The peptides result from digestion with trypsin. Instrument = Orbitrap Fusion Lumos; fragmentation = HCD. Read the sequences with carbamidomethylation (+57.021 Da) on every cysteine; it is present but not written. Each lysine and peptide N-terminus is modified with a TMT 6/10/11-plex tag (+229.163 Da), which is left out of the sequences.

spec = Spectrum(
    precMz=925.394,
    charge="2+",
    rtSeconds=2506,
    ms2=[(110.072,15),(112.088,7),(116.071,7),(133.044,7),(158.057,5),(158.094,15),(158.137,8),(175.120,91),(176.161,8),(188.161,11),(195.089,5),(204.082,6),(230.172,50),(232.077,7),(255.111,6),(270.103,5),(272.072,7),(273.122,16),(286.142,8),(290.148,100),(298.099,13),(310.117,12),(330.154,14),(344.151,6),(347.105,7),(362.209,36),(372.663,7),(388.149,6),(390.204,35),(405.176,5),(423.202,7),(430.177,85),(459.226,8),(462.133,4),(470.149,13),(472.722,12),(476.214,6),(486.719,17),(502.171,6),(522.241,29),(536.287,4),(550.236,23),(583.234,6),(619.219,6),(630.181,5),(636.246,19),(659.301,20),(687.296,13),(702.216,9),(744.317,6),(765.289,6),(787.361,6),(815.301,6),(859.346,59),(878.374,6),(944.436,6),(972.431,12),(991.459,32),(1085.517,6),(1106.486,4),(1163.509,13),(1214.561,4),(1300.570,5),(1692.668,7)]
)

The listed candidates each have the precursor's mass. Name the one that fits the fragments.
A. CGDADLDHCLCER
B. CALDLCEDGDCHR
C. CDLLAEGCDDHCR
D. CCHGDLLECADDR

Option: D; peptide: CCHGDLLECADDR. For the b and y ions, the match counts are 2 for A, 2 for B, 2 for C and 20 for D.

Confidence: high, 99%
Peak labels:
  110.072 Imm-H
  112.088 Imm-R-NH3
  133.044 Imm-C(cam)
  158.094 y1-NH3
  175.120 y1
  195.089 HG internal
  204.082 CA-CO internal
  230.172 intact tag
  232.077 CA internal
  270.103 CH-CO internal
  273.122 y2-NH3
  286.142 GDL internal
  290.148 y2
  298.099 CH internal
  310.117 HGD internal
  347.105 CAD internal
  362.209 a1
  388.149 y3-NH3
  390.204 b1
  405.176 y3
  423.202 HGDL internal
  462.133 CADD internal
  470.149 CHGD internal
  476.214 y4
  486.719 b6^2
  522.241 a2
  550.236 b2
  619.219 y5-NH3
  636.246 y5
  659.301 a3
  687.296 b3
  744.317 b4
  765.289 y6
  859.346 b5
  878.374 y7
  944.436 a6
  972.431 b6
  991.459 y8
  1085.517 b7
  1106.486 y9
  1163.509 y10
  1214.561 b8
  1300.570 y11